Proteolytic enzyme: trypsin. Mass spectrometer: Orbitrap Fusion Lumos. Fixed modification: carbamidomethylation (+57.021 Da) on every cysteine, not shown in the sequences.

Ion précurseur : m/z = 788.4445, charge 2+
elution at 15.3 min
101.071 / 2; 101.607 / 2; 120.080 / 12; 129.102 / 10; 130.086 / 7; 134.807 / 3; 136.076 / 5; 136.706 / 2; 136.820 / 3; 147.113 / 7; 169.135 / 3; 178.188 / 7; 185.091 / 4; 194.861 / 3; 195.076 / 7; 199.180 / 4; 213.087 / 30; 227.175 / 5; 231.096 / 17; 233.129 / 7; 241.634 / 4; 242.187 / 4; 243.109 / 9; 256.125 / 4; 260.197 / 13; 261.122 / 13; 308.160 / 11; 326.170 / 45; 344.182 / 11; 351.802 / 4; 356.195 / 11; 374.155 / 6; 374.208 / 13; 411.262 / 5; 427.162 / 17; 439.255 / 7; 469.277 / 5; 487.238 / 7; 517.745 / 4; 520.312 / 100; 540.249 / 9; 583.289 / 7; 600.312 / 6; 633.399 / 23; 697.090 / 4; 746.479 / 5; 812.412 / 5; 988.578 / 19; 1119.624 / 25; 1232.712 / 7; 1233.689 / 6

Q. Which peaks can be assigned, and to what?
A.
- 147.113: y1 +K
- 260.197: y2 +I
- 520.312: y4 +PY
- 633.399: y5 +L
- 746.479: y6 +I
- 988.578: y8 +NQ
- 1119.624: y9 +M
- 1232.712: y10 +I
- 231.096: b2 +ET
- 344.182: b3 +I
- 129.102: y1-H2O
- 130.086: y1-NH3
- 242.187: y2-H2O
- 213.087: b2-H2O
- 326.170: b3-H2O
- 439.255: b4-H2O
- 199.180: internal-II-CO
- 227.175: internal-II
- 233.129: internal-PY-CO
- 243.109: internal-NQ
- 261.122: internal-PY
- 356.195: internal-NQI
- 374.208: internal-LPY
- 469.277: internal-NQIL
- 101.071: immonium Q
- 136.076: immonium Y

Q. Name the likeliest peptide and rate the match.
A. ETIIMNQILPYIK
Estimated confidence: very strong, 99%
Not ruled out: none in contention

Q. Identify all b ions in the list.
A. b2 and b3.

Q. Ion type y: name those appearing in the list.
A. y1, y2, y4, y5, y6, y8, y9 and y10.